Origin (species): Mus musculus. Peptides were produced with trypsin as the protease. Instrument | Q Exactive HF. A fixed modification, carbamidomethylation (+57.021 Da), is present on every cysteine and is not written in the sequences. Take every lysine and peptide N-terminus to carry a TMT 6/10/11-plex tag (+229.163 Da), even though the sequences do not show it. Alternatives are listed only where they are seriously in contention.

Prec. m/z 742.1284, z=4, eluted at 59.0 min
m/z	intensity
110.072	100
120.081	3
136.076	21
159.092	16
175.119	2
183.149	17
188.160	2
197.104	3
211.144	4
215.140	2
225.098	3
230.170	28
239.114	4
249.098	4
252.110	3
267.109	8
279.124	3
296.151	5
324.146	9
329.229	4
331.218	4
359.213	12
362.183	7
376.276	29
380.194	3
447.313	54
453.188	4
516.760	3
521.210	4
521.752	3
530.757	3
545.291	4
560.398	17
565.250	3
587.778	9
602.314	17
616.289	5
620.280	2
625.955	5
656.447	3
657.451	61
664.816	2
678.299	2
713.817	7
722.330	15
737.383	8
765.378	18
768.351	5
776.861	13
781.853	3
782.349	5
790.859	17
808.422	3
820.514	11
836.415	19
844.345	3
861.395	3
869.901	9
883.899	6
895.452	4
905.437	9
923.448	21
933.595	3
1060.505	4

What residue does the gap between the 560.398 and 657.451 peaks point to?
The two peaks differ by 97.053; this matches proline (P), residue mass 97.053.

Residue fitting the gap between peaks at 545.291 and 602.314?
Observed 57.023, residue mass 57.021, matched to glycine (G).

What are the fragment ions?
110.072 → imm(H)
136.076 → imm(Y)
159.092 → imm(W)
183.149 → internal PI-CO
197.104 → internal SH-CO
211.144 → internal PI
225.098 → internal SH
230.170 → cleaved tag
239.114 → internal HE-CO
249.098 → internal HE-H2O
252.110 → internal HN
267.109 → internal HE
296.151 → internal HW-CO
324.146 → internal HW
329.229 → y4 2+
331.218 → a1
359.213 → b1
362.183 → internal HEL-H2O
376.276 → y1
380.194 → internal HEL
447.313 → y2
453.188 → internal WHE
521.752 → b7-H2O 2+
530.757 → b7 2+
545.291 → b2
560.398 → y3
587.778 → b8 2+
602.314 → b3
616.289 → b9 2+
657.451 → y4
664.816 → b10 2+
678.299 → b15 3+
713.817 → b11-NH3 2+
722.330 → b11 2+
737.383 → a4
765.378 → b4
781.853 → b12-H2O 2+
782.349 → b12-NH3 2+
790.859 → b12 2+
808.422 → a5
820.514 → y5
836.415 → b5
883.899 → b13 2+
895.452 → a6
905.437 → b6-H2O
923.448 → b6
933.595 → y6
1060.505 → b7

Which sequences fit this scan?
  EWGYASHNGPDHWHELYPIAK - 99%

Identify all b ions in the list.
b1, b2, b3, b4, b5, b6, b7, b8, b9, b10, b11, b12, b13 and b15.

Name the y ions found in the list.
y1, y2, y3, y4, y5 and y6.

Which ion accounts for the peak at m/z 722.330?
Ion b11 2+ is the peak at m/z 722.330: the first 11 residues (EWGYASHNGPD), charge 2+.